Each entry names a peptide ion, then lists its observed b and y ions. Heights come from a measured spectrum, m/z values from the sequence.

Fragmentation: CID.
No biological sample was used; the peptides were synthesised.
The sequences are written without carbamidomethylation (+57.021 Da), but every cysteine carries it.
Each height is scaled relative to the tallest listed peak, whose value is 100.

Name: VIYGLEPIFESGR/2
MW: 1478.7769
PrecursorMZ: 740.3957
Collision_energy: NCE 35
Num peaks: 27
213.160 1 b_2
232.140 1 y_2
319.172 3 y_3
376.223 3 b_3
403.214 1 y_7^2
433.245 8 b_4
448.215 5 y_4
467.735 1 y_8^2
524.277 1 y_9^2
546.329 16 b_5
552.788 1 y_10^2
595.283 7 y_5
634.320 99 y_11^2
675.371 49 b_6
690.862 3 y_12^2
708.367 2 y_6
772.424 1 b_7
805.420 100 y_7
885.508 4 b_8
934.463 53 y_8
1032.576 3 b_9
1047.547 10 y_9
1104.568 21 y_10
1161.619 3 b_10
1248.651 1 b_11
1267.632 17 y_11
1305.672 1 b_12

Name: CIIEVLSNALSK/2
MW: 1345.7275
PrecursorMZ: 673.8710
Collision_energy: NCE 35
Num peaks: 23
234.145 15 y_2
274.122 36 b_2
310.174 1 y_6^2
347.229 8 y_3
387.206 24 b_3
416.250 1 y_8^2
418.266 9 y_4
516.249 31 b_4
532.309 35 y_5
537.314 3 y_10^2
615.317 47 b_5
619.341 83 y_6
728.401 35 b_6
732.425 96 y_7
815.433 17 b_7
831.493 54 y_8
929.476 3 b_8
960.536 78 y_9
1000.513 13 b_9
1073.620 100 y_10
1113.597 35 b_10
1186.704 1 y_11
1200.629 12 b_11

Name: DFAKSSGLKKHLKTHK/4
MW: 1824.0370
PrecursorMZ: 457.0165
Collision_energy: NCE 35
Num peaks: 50
129.078 4 y_3^3
147.113 2 y_1
171.776 3 y_4^3
193.113 1 y_3^2
255.157 1 y_6^3
257.161 2 y_4^2
263.103 19 b_2
275.137 1 b_5^2
284.172 1 y_2
297.856 1 y_7^3
312.171 1 b_9^3
313.703 6 y_5^2
318.653 1 b_6^2
334.140 6 b_3
347.164 1 b_7^2
378.249 1 y_9^3
382.232 6 y_6^2
385.219 5 y_3
397.256 2 y_10^3
400.556 4 b_11^3
403.706 1 b_8^2
426.266 13 y_11^3
438.251 25 b_12^3
462.235 1 b_4
467.753 2 b_9^2
480.949 17 b_13^3
497.975 14 y_13^3
510.327 12 y_8^2
513.314 5 y_4
531.801 21 b_10^2
566.869 100 y_9^2
570.677 5 y_15^3
595.380 2 y_10^2
600.330 8 b_11^2
626.398 2 y_5
636.299 2 b_6
638.896 3 y_11^2
656.872 4 b_12^2
682.412 11 y_12^2
693.320 2 b_7
746.460 2 y_13^2
763.457 2 y_6
771.444 2 b_14^2
781.978 1 y_14^2
806.404 2 b_8
855.512 1 y_15^2
891.552 1 y_7
934.499 2 b_9
1062.594 1 b_10
1312.737 1 b_12

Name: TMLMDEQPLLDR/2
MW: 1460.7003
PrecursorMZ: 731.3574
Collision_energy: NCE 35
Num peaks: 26
233.095 11 b_2
290.146 12 y_2
346.180 20 b_3
371.216 2 y_6^2
403.230 11 y_3
435.738 1 y_7^2
477.220 10 b_4
493.251 1 y_8^2
516.314 5 y_4
558.771 2 y_9^2
592.247 12 b_5
613.367 100 y_5
615.313 71 y_10^2
680.834 6 y_11^2
721.290 24 b_6
741.425 29 y_6
849.348 42 b_7
870.468 27 y_7
946.401 3 b_8
985.495 60 y_8
1059.485 10 b_9
1116.535 49 y_9
1172.569 18 b_10
1229.620 30 y_10
1287.596 6 b_11
1360.660 1 y_11

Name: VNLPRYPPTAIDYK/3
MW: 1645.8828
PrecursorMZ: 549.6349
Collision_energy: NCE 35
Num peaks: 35
213.105 1 y_3^2
214.119 31 b_2
290.682 1 b_5^2
305.166 1 y_5^2
310.176 31 y_2
327.203 22 b_3
372.214 4 b_6^2
404.216 1 y_7^2
420.740 12 b_7^2
424.255 1 b_4
425.203 2 y_3
452.742 12 y_8^2
469.266 4 b_8^2
519.790 6 b_9^2
534.274 2 y_9^2
538.287 64 y_4
555.309 1 b_10^2
580.357 1 b_5
609.324 4 y_5
611.851 4 b_11^2
612.325 4 y_10^2
660.851 100 y_11^2
669.364 25 b_12^2
710.372 10 y_6
717.393 76 y_12^2
743.420 14 b_6
750.896 1 b_13^2
774.414 19 y_13^2
807.425 14 y_7
840.473 1 b_7
904.477 2 y_8
937.525 1 b_8
1038.573 1 b_9
1067.541 1 y_9
1109.610 1 b_10

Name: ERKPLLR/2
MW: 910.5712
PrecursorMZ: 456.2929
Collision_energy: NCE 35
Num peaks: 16
175.119 30 y_1
256.153 1 b_4^2
286.151 12 b_2
288.203 4 y_2
312.695 1 b_5^2
313.721 3 y_5^2
369.237 3 b_6^2
391.772 100 y_6^2
401.287 2 y_3
414.246 10 b_3
498.340 25 y_4
511.299 1 b_4
624.383 5 b_5
626.435 33 y_5
737.467 39 b_6
782.536 2 y_6

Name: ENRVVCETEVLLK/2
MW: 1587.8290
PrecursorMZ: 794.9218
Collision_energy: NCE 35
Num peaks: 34
244.093 1 b_2
260.197 11 y_2
373.281 16 y_3
379.684 1 b_6^2
400.194 5 b_3
416.245 1 y_7^2
444.206 1 b_7^2
472.349 19 y_4
494.729 5 b_8^2
496.260 4 y_8^2
499.262 5 b_4
545.794 2 y_9^2
559.251 26 b_9^2
595.328 6 y_10^2
598.331 17 b_5
601.392 8 y_5
608.785 23 b_10^2
665.327 7 b_11^2
673.379 7 y_11^2
702.440 14 y_6
730.401 100 y_12^2
758.361 16 b_6
831.482 5 y_7
887.404 17 b_7
988.452 7 b_8
991.513 13 y_8
1090.581 7 y_9
1117.494 40 b_9
1189.650 7 y_10
1216.563 43 b_10
1329.647 43 b_11
1345.751 1 y_11
1442.731 33 b_12
1459.794 1 y_12

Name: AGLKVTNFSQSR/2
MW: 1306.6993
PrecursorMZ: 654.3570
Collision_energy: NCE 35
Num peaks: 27
242.150 5 b_3
262.151 2 y_2
369.680 1 y_6^2
370.245 9 b_4
390.210 3 y_3
416.240 1 b_8^2
420.204 1 y_7^2
469.313 28 b_5
469.738 28 y_8^2
477.242 13 y_4
533.786 32 y_9^2
567.301 1 b_11^2
570.361 8 b_6
590.328 12 y_10^2
618.838 6 y_11^2
624.310 15 y_5
684.404 4 b_7
738.353 21 y_6
831.472 4 b_8
839.401 100 y_7
918.504 2 b_9
938.469 73 y_8
1046.563 2 b_10
1066.564 5 y_9
1133.595 2 b_11
1179.648 1 y_10
1236.670 1 y_11